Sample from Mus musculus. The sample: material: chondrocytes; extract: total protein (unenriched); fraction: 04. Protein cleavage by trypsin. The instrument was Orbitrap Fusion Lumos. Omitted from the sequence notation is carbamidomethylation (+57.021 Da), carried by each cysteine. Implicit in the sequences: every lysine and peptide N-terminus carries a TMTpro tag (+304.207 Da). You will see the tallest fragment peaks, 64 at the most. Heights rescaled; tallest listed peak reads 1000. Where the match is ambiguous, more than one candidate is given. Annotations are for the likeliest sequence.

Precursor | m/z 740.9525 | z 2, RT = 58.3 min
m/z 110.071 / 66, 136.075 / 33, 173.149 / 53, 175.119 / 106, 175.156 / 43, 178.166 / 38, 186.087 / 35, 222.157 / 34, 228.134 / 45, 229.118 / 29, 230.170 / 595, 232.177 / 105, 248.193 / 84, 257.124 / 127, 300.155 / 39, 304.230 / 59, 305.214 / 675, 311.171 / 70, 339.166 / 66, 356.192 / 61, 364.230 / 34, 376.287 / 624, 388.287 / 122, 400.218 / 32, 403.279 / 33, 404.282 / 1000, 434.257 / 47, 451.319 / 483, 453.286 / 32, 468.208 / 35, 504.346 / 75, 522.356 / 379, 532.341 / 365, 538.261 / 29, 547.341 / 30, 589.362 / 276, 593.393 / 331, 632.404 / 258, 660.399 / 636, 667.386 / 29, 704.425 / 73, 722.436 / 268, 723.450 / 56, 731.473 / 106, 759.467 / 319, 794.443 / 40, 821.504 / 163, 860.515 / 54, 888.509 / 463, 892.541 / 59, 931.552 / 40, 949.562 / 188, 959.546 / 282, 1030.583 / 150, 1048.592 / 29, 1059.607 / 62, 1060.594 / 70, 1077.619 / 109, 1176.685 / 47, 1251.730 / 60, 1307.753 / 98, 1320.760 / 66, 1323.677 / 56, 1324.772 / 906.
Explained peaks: internal QG 186.09, internal GAV 228.13, internal VE 229.12, internal QGA 257.12, internal AVE 300.16, cleaved tag 305.21, internal QGAV 356.19, a1 376.29, b1 404.28, y1 451.32, a2 504.35, y2 522.36, b2 532.34, b3 589.36, y3 593.39, a4 632.40, b4 660.40, y4-H2O 704.43, y4 722.44, a5 731.47, b5 759.47, y5 821.50, a6 860.52, b6 888.51, y6 892.54, y7-H2O 931.55, y7 949.56, b7 959.55, b8 1030.58, y8-H2O 1059.61, y8-NH3 1060.59, y8 1077.62
Possible sequences:
- VQGAVEAAK (prob. 99%)
Modified residues: only the fixed ones
Formula: C53[13C]14H115N13[15N]4O19
Precursor error: -0.1 ppm
Explained intensity: 71%
Cleavages seen: 8 of 8
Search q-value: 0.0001
Protein match: Carboxypeptidase Q (Cpq, Q9WVJ3)
Protein's organism: Mus musculus
Precursor neutral mass: 1479.890 Da
Residues the ladder does not order: none